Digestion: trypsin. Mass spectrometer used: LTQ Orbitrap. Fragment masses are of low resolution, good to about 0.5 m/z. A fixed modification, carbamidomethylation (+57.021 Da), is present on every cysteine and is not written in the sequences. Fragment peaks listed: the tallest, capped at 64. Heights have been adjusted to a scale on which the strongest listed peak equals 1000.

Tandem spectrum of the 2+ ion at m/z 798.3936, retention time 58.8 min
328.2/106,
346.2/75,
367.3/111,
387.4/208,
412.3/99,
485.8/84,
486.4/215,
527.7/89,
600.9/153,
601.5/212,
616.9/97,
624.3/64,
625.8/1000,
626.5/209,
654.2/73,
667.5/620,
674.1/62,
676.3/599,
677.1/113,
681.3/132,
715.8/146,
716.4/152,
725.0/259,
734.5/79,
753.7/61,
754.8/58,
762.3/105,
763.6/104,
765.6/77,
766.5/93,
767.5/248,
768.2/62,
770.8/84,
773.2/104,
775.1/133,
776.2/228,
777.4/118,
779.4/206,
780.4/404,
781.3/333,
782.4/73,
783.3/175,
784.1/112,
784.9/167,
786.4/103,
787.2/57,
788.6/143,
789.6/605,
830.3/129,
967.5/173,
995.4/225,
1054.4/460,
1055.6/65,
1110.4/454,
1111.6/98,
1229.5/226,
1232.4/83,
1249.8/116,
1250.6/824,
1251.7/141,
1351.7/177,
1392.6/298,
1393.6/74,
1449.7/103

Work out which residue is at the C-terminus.
Lysine, K.

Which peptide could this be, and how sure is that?
FPTPVSHNDDLYGK(+6) - 0.99

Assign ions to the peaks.
625.8 y11 2+; 1250.6 y11; 667.5 y12-H2O 2+; 789.6 prec-H2O 2+; 676.3 y12 2+; 1054.4 y9; 1110.4 b10; 725.0 y13 2+; 995.4 b9; 486.4 y4; 601.5 y5 or a6; 1351.7 y12; 967.5 y8; 716.4 y6; 1251.7 y11 isotope; 830.3 y7; 328.2 b3-H2O; 1111.6 b10 isotope; 766.5 b7; 527.7 y9 2+; 346.2 b3; 1055.6 y9 isotope

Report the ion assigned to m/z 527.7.
What appears at m/z 527.7 is y9 2+, namely the last 9 residues (SHNDDLYGK), charge 2+.

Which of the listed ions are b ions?
b3, b7, b9 and b10.

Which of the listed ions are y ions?
y4, y6, y7, y8, y9, y11, y12 and y13.